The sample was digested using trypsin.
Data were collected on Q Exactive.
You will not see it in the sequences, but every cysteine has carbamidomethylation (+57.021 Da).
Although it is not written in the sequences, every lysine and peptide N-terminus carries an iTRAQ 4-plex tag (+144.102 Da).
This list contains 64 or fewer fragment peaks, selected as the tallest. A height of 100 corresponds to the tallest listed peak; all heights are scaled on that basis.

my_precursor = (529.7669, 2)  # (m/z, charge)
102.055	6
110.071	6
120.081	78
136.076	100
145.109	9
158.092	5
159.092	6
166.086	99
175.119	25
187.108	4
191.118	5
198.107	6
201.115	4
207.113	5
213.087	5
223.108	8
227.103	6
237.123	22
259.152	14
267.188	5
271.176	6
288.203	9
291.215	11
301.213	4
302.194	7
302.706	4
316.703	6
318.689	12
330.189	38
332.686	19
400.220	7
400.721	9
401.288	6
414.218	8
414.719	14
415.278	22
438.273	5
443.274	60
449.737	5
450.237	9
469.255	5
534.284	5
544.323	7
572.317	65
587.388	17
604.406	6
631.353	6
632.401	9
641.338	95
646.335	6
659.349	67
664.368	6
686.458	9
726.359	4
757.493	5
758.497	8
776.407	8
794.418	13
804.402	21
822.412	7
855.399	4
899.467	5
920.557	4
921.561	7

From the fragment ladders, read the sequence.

The neutral mass of the precursor (m/z 529.7669, 2+) is 1057.519 Da.

b series from the N-terminal end, starting value H+ (1.007):
b1 259.152: +258.145 = N with the terminal +144.10
b2 330.189: +71.037 = A
b3 443.274: +113.085 = L/I
b4 572.317: +129.043 = E
b5 659.349: +87.032 = S
b6 822.412: +163.063 = Y
Step from the final b ion to the whole peptide (MH+ - H2O): 218.10 = a mass that would fit A + F

Sequence with mass gaps: NALESY<gap 218.10>. L = Leu or Ile.

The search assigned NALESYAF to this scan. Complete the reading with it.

Gap 218.10 -> AF (218.106)
Total: 1057.520 Da calculated, 1057.519 Da from the precursor.

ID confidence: high
Peak annotations: 102.06 is immonium E; 120.08 is immonium F; 136.08 is immonium Y; 145.11 is tag ion; 166.09 is y1; 237.12 is y2; 259.15 is b1; 302.19 is a2; 330.19 is b2; 415.28 is a3; 443.27 is b3; 544.32 is a4; 572.32 is b4; 631.35 is a5; 641.34 is b5-18; 659.35 is b5; 794.42 is a6; 804.40 is b6-18; 822.41 is b6